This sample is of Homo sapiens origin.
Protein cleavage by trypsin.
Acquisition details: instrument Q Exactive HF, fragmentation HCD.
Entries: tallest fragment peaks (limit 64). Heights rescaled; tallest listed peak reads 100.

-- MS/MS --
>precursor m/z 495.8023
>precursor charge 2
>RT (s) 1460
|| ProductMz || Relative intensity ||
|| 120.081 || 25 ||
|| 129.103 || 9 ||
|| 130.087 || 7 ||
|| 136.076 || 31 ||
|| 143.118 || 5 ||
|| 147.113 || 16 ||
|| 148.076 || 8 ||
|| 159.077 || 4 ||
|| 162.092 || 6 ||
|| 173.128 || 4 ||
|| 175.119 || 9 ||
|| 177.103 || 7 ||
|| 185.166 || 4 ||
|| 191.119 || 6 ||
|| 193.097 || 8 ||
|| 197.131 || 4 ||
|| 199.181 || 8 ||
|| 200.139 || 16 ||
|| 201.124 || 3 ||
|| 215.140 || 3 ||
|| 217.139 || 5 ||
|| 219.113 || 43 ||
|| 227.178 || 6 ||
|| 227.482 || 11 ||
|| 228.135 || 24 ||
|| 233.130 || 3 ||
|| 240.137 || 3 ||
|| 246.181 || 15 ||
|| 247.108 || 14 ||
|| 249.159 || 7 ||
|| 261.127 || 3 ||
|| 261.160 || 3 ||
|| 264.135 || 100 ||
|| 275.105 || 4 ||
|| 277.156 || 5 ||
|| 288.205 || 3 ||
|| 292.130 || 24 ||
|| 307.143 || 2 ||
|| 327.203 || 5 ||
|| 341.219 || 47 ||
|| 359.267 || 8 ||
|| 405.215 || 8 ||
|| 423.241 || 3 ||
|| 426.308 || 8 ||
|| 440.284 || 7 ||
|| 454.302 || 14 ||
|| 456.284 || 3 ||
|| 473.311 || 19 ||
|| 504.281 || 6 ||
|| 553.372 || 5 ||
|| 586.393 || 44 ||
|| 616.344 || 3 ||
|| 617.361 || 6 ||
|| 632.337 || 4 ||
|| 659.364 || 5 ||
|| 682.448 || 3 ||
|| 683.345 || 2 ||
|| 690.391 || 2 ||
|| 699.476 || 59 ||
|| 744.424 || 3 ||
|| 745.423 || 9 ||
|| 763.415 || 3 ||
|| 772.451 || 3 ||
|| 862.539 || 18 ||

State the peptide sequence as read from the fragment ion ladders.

A neutral mass of 989.590 Da follows from the precursor at m/z 495.8023 with charge 2+.

y ladder from the C-terminus, baseline water + proton = 19.018:
y1 147.113: +128.095 = K
y2 246.181: +99.068 = V
y3 359.267: +113.086 = L/I
y4 473.311: +114.044 = N
y5 586.393: +113.082 = L/I
y6 699.476: +113.083 = L/I
y7 862.539: +163.063 = Y
Spacing between the final y ion and MH+: 128.06 = A with the terminal +57.02

Stepping through the b ions from the N-terminus, beginning from a proton (1.007):
b2 292.130: +291.123 = perhaps Q + Y (order unknown)
b3 405.215: +113.085 = L/I
b5 632.337: +227.122 = perhaps A + R, or L/I + N, or Q + V (order unknown)
b6 745.423: +113.086 = L/I
From the end of the b ladder to the whole peptide (MH+, less water): 227.16 = perhaps K + V (order unknown)

Assigned peptide (+57.02)-AYILNLVK, theoretical mass 989.591 Da. The masses do not tell L from I, so that choice is not read from the ladders.

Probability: 0.85
Ions assigned: y1 = 147.113, y2 = 246.181, y3 = 359.267, y4 = 473.311, y5 = 586.393, y6 = 699.476, y7 = 862.539, b2 = 292.130, b3 = 405.215, b5 = 632.337, b6 = 745.423, y1-H2O = 129.103, y1-NH3 = 130.087, y4-NH3 = 456.284, y6-NH3 = 682.448, a2 = 264.135, internal-IL-CO = 199.181, internal-LN-CO = 200.139, internal-IL = 227.178, internal-LN = 228.135, internal-YI-CO = 249.159, internal-YI = 277.156, internal-NLV = 327.203, internal-ILN = 341.219, internal-LNLV = 440.284, internal-ILNL = 454.302, internal-YILN = 504.281, imm. Y = 136.076